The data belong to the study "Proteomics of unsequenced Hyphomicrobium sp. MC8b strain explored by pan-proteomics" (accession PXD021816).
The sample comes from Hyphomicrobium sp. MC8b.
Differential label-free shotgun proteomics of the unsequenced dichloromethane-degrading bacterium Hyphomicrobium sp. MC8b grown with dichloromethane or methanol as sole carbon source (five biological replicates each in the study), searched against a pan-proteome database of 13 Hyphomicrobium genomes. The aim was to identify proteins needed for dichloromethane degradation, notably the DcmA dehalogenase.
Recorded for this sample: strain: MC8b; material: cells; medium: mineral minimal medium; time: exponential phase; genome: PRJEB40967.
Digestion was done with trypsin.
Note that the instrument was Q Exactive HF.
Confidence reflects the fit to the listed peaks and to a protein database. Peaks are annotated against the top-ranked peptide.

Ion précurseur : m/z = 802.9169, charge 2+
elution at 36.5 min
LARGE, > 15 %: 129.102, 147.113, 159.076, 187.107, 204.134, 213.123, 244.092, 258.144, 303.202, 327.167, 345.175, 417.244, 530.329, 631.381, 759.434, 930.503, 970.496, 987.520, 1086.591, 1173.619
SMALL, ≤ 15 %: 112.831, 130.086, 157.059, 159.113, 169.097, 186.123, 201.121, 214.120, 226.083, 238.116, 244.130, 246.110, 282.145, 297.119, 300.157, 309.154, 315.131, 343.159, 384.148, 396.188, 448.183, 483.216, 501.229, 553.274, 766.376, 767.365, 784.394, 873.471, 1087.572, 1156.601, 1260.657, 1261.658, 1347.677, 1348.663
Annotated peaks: y1 +K 147.11, y2 +G 204.13, y3 +V 303.20, y4 +N 417.24, y12 1086.59, y13 +S 1173.62, y14 +S 1260.66, y15 +S 1347.68, b2 +TG 159.08, b3 +V 258.14, b4 +S 345.18, y1-H2O 129.10, y1-NH3 130.09, y2-H2O 186.12, y2-NH3 187.11, y13-NH3 1156.60, b4-H2O 327.17, b6-H2O 501.23, internal VN 214.12, internal GVS 244.13, y14 iso1 1261.66
Putative IDs: {"TGVSSSIGGNGATVNVGK": "99%"}
Formula: C65H113N21O26; Precursor mass error: +1.7 ppm; Share of listed intensity explained: 51%; Bond coverage: 9 of 17; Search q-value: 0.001; Order not fixed by the main ion series: T1-G2, I7-V14